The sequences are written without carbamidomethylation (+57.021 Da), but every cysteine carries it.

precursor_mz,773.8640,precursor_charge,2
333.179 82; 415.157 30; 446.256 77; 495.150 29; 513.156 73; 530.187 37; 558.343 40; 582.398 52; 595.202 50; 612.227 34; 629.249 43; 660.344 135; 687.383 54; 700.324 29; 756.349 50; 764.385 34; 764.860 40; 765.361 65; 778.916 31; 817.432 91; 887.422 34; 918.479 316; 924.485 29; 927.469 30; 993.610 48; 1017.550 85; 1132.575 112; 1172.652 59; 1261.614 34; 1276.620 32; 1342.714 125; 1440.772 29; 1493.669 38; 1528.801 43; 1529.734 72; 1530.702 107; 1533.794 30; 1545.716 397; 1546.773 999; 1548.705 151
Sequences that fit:
1. NGNEDVTQ(deam)EIIDAK | probable, 95%
Modifications: deamidation on Q8 | Calculated monoisotopic mass: 1545.7158 Da | Error: -1.6 ppm | Explained intensity: 29% | Bonds covered: 7 of 13 | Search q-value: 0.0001 | Source protein: Uncharacterized protein (D1632_06175, A0A3M7LB10) | Taxon: Chryseobacterium nematophagum | Order taken from the database: N1-N3, Q8-I10, D12-K14
Fragment assignments: y3 333.179; b4 415.157; y4 446.256; b5-NH3 513.156; b5 530.187; b6-NH3 612.227; b6 629.249; precursor-H2O++ 764.860; precursor-NH3++ 765.361; y7 817.432; y8 918.479; y9 1017.550; y10 1132.575; y11 1261.614

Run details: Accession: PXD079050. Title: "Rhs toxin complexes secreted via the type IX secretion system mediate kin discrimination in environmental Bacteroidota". Taxonomy: Chryseobacterium nematophagum. Sample conditions: material: culture supernatant (secreted proteins); time: overnight culture; extract: TCA precipitation. The digest was prepared with trypsin. The instrument in this experiment was timsTOF HT.